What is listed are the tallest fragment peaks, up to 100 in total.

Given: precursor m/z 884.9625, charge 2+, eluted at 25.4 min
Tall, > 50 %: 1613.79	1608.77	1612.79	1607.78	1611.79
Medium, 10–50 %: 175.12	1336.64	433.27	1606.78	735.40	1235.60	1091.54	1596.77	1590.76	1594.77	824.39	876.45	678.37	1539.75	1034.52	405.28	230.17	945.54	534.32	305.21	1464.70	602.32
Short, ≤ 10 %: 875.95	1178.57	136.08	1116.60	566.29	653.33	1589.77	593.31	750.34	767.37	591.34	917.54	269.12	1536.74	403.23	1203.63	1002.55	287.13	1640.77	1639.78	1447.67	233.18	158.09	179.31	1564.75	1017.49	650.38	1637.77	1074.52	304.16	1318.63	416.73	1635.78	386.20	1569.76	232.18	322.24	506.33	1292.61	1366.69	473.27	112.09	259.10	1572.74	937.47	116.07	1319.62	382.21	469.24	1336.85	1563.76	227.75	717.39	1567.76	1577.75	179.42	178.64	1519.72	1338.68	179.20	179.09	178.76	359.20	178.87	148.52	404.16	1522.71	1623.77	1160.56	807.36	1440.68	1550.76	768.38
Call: (+304.21)-QTGSGPLGNSYVER
ID confidence: 99%
Other possibilities: none in contention
Mods: a TMTpro tag on the N-terminus | Molecular formula: C69[13C]7H122N20[15N]2O26 | Theoretical neutral mass: 1767.9076 Da | Precursor error: +1.6 ppm | Intensity explained: 41% | Cleavages seen: 13 of 13 | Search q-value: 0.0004 | Order not fixed by the main ion series: none
Assigned peaks: 175.12: y1 | 304.16: y2 | 403.23: y3 | 566.29: y4 | 653.33: y5 | 767.37: y6 | 824.39: y7 | 937.47: y8 | 469.24: y8++ | 1034.52: y9 | 1091.54: y10 | 1178.57: y11 | 1235.60: y12 | 1336.64: y13 | 433.27: b1 | 534.32: b2 | 591.34: b3 | 678.37: b4 | 735.40: b5 | 945.54: b7 | 1002.55: b8 | 1116.60: b9 | 1203.63: b10 | 1366.69: b11 | 158.09: y1-NH3 | 287.13: y2-NH3 | 386.20: y3-NH3 | 750.34: y6-NH3 | 807.36: y7-NH3 | 1017.49: y9-NH3 | 1074.52: y10-NH3 | 1160.56: y11-H2O | 1318.63: y13-H2O | 1319.62: y13-NH3 | 717.39: b5-H2O | 405.28: a1 | 506.33: a2 | 650.38: a4 | 917.54: a7 | 875.95: prec-H2O++ | 876.45: prec-NH3++ | 259.10: GNS internal | 382.21: PLGN internal | 112.09: imm R-NH3 | 136.08: imm Y | 305.21: tag ion

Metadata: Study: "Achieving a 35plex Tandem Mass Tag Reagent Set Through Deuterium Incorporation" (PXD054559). Species: Homo sapiens. Recorded for this sample: material: cells. Cleaved with trypsin. Tandem mass spectra were obtained by HCD.